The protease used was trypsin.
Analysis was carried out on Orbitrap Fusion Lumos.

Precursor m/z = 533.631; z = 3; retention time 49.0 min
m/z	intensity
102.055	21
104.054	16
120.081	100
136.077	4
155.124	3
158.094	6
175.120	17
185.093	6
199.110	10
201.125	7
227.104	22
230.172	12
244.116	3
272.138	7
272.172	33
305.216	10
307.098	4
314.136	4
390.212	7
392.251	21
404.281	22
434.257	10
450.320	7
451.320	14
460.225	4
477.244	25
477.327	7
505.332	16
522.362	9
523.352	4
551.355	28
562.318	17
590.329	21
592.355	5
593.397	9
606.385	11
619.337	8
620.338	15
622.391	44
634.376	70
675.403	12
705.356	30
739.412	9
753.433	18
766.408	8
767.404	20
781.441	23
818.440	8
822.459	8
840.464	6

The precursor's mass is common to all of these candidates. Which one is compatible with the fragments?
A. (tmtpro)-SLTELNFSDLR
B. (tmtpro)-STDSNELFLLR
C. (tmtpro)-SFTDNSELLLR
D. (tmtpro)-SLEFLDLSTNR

Candidate D, (tmtpro)-SLEFLDLSTNR.

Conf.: 0.99
Annotation:
- 120.08: imm(F)
- 634.38: b3
- 705.36: y6
- 477.24: y4
- 781.44: b4
- 102.06: imm(E)
- 392.25: b1
- 590.33: y5
- 175.12: y1
- 505.33: b2
- 606.39: a3
- 305.22: tag ion
- 818.44: y7
- 272.14: y2-NH3
- 390.21: y3
- 201.13: internal LS
- 158.09: y1-NH3